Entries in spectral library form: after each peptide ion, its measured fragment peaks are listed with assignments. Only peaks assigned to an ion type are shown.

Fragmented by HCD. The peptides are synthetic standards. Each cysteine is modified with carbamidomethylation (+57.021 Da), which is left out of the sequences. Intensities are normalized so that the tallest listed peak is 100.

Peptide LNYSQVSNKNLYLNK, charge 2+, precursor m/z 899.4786
```text
101.071 [5] immonium Q
129.102 [39] y1-H2O
130.087 [9] y1-NH3
136.076 [37] immonium Y
147.113 [18] y1
200.139 [15] a2
211.108 [18] b2-NH3
216.098 [12] SQ internal
228.134 [100] b2
243.145 [9] y2-H2O
244.129 [17] y2-NH3
249.160 [7] LY-CO internal
250.118 [14] NY-CO internal
251.101 [7] YS internal
261.156 [57] y2
277.155 [5] LY internal
278.114 [10] NY internal
315.166 [8] SQV internal
361.150 [9] YSQ-H2O internal
374.240 [31] y3
379.161 [9] YSQ internal
391.198 [32] b3
460.217 [8] b4-H2O
461.204 [7] b4-NH3
478.229 [12] b4
537.302 [25] y4
574.787 [6] b10++
588.274 [6] b5-H2O
606.290 [6] b5
650.384 [8] y5
688.336 [5] b6-NH3
704.381 [8] y12++
705.359 [8] b6
747.406 [5] y6-NH3
764.432 [16] y6
785.921 [6] y13++
892.526 [8] y7
1006.563 [9] y8
1034.532 [9] b9
1076.577 [9] y9-NH3
1093.600 [41] y9
1148.571 [9] b10
1175.639 [5] y10-NH3
1192.668 [23] y10
1244.624 [5] b11-NH3
1261.648 [7] b11
1303.700 [6] y11-NH3
1320.724 [5] y11
1407.753 [15] y12
```
How sure: 0.99

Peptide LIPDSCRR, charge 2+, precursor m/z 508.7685
```text
175.119 [4] y1
199.180 [18] a2
227.175 [8] b2
289.645 [28] y4++
387.171 [14] y6-NH3++
395.685 [100] y6++
452.227 [4] y7++
499.769 [5] precursor-H2O++
500.254 [6] precursor-NH3++
578.284 [3] y4
616.251 [1] PDSCR internal
693.309 [1] y5
772.354 [4] y6-H2O
773.336 [8] y6-NH3
790.363 [13] y6
842.416 [2] b7
```
How sure: 0.99

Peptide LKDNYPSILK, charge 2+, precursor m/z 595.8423
```text
129.102 [100] y1-H2O
130.086 [11] y1-NH3
136.076 [3] immonium Y
147.113 [17] y1
167.082 [2] PS-H2O internal
185.092 [4] PS internal
225.159 [3] b2-NH3
230.077 [9] DN internal
242.186 [8] b2
244.129 [2] KD internal
250.119 [1] NY-CO internal
260.197 [15] y2
270.181 [3] y5-H2O++
278.114 [2] NY internal
280.165 [8] PSI-H2O internal
298.176 [13] PSI internal
357.213 [4] b3
373.281 [4] y3
393.140 [9] DNY internal
411.260 [6] PSIL internal
454.226 [2] b4-NH3
460.312 [3] y4
521.234 [2] KDNY internal
530.789 [3] y9-NH3++
557.366 [32] y5
606.322 [2] a5
617.294 [2] b5-NH3
634.320 [3] b5
720.429 [6] y6
790.411 [2] a7
800.395 [3] b7-H2O
818.405 [6] b7
834.473 [6] y7
903.497 [2] a8
914.467 [2] b8-NH3
931.489 [5] b8
949.499 [21] y8
1077.594 [2] y9
```
How sure: 0.99

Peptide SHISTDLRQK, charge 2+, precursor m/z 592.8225
```text
110.072 [6] immonium H
129.102 [9] y1-H2O
130.086 [2] y1-NH3
147.113 [3] y1
197.104 [9] a2
207.088 [3] b2-H2O
223.154 [2] HI-CO internal
225.098 [100] b2
251.150 [3] HI internal
258.144 [1] y2-NH3
320.171 [3] b3-H2O
338.182 [35] b3
425.215 [3] b4
431.271 [2] y3
455.740 [1] b8++
480.777 [2] y8++
519.770 [2] b9++
540.304 [1] y9-H2O++
544.357 [27] y4
549.306 [10] y9++
583.815 [10] precursor-H2O++
641.287 [5] b6
659.384 [5] y5
760.436 [8] y6
829.458 [4] y7-H2O
847.463 [63] y7
892.462 [4] b8-H2O
942.540 [4] y8-H2O
960.547 [53] y8
```
How sure: 0.99

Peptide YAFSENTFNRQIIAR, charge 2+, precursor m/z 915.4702
```text
120.081 [18] immonium F
136.076 [12] immonium Y
158.092 [4] y1-NH3
175.119 [53] y1
207.113 [16] a2
235.108 [32] b2
246.156 [16] y2
342.213 [8] y3-NH3
359.240 [12] y3
382.176 [7] b3
472.325 [6] y4
509.302 [4] y8++
559.820 [11] y9++
580.246 [4] b5-H2O
600.391 [10] y5
608.336 [9] y10-NH3++
616.849 [55] y10++
679.814 [8] b11++
680.317 [10] b11++ isotope
736.345 [5] b12++
739.465 [7] y6-NH3
789.904 [4] y13-NH3++
790.400 [5] y13-NH3++ isotope
798.413 [11] y13++
833.931 [6] y14++
853.501 [16] y7-NH3
906.468 [49] precursor-H2O++
906.961 [100] precursor-NH3++
1000.573 [13] y8-NH3
1101.613 [9] y9-NH3
1215.651 [13] y10-NH3
1230.559 [6] b10
1344.691 [8] y11-NH3
1431.746 [12] y12-NH3
1471.694 [7] b12
1584.796 [4] b13
1627.825 [6] a14
1655.818 [19] b14
```
How sure: 0.99

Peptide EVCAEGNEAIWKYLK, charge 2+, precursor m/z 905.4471
```text
129.102 [40] y1-H2O
130.086 [16] y1-NH3
133.043 [100] immonium C(cam)
136.076 [10] immonium Y
147.113 [35] y1
159.092 [13] immonium W
201.123 [89] a2
204.080 [37] CA-CO internal
211.108 [19] b2-H2O
229.118 [22] b2
232.075 [41] CA internal
260.197 [27] y2
300.171 [7] IW internal
301.114 [8] EGN internal
315.131 [8] NEA internal
315.182 [40] WK internal
361.117 [40] CAE internal
371.138 [80] b3-H2O
389.149 [33] b3
405.249 [9] y3-H2O
423.261 [52] y3
442.175 [18] b4-H2O
478.244 [18] WKY internal
551.355 [44] y4
571.216 [8] b5-H2O
591.331 [13] IWKY internal
737.435 [60] y5
791.397 [15] y13++
850.520 [15] y6
871.322 [10] b8-H2O
921.556 [19] y7
1050.603 [12] y8
1221.663 [36] y10
1350.711 [18] y11
1351.705 [18] y11 isotope
1421.737 [15] y12
1581.788 [7] y13
```
How sure: 0.99